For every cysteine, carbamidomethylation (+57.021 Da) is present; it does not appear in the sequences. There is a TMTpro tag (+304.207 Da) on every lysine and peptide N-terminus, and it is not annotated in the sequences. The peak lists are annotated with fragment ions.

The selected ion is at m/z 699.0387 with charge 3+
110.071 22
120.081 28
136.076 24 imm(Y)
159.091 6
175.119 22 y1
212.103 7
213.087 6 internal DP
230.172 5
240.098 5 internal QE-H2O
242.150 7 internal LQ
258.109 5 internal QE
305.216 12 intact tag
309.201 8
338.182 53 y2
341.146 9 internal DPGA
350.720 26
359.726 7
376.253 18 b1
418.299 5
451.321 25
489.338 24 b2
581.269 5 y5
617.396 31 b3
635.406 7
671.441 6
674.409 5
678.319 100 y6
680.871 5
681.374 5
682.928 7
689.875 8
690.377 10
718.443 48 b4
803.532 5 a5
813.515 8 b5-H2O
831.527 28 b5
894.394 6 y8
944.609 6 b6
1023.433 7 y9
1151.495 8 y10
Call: ALQTLIQETDPGADYR (confidence 99%)
Modifications: only the fixed ones | Molecular formula: C85[13C]7H148N22[15N]2O31 | Theoretical neutral mass: 2094.0918 Da | Precursor error: +1.2 ppm | Intensity explained: 69% | Bond coverage: 12 of 15 | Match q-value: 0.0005 | Protein match: Golgi apparatus protein 1 (GLG1, Q92896) | Protein positions: 483-498 | Observed mass: 2094.094 Da | Peptide ends: one end was not made by the enzyme | Order not fixed by the main ion series: T9-D10, G12-D14

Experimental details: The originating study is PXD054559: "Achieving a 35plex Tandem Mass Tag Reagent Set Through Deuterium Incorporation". Derived from Homo sapiens. Sample conditions: material: cells. The digestion used trypsin. Fragmentation = HCD.